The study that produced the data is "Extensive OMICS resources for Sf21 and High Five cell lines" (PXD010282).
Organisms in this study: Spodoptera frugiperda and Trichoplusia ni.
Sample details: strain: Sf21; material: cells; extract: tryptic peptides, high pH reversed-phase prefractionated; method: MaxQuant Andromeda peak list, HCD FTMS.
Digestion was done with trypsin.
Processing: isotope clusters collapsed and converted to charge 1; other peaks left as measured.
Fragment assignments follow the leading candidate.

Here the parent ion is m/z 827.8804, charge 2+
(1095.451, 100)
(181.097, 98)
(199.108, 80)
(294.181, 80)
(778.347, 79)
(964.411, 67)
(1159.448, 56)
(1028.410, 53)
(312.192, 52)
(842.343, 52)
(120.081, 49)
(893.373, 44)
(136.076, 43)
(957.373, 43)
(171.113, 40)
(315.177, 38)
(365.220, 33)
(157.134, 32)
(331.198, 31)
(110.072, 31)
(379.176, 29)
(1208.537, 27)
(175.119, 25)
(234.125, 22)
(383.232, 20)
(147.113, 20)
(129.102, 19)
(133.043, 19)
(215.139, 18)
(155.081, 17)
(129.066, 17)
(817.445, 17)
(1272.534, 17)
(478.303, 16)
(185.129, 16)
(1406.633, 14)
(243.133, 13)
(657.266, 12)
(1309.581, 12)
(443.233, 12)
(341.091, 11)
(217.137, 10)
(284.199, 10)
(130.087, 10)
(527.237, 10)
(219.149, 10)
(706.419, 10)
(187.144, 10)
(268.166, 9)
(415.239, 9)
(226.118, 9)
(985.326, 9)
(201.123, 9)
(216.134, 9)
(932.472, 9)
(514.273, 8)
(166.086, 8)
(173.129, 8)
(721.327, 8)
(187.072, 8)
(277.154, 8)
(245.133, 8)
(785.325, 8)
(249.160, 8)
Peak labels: y11-CH4SO at 1095.451; int LPT-H2O at 294.181; y8-CH4SO at 778.347; y10-CH4SO at 964.411; y11 at 1159.448; y10 at 1028.410; int LPT at 312.192; y8 at 842.343; y9-CH4SO at 893.373; imm Y at 136.076; y9 at 957.373; y3-CH4SO at 315.177; b4-H2O at 365.220; a2 at 157.134; y3 at 379.176; y12-CH4SO at 1208.537; y1 at 175.119; b4 at 383.232; y12 at 1272.534; b5-H2O at 478.303; b2 at 185.129; y14-CH4SO at 1406.633; y5 at 657.266; y13-CH4SO at 1309.581; int PTIM at 443.233; int PTIMA at 514.273; y7-CH4SO at 721.327; y7 at 785.325
Suggested sequence: ALPTIMADGGAYDM(ox)GR, 0.99
PTMs: oxidation on M14
Chemical formula: C69H111N19O24S2
Theoretical neutral mass: 1653.7491 Da
Matched intensity: 59%
Bond coverage: 10 of 15
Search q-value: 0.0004
Protein match: Anaphase-promoting complex subunit 5 (LOC118272985, A0A2H1VHZ5)
Taxon: Spodoptera frugiperda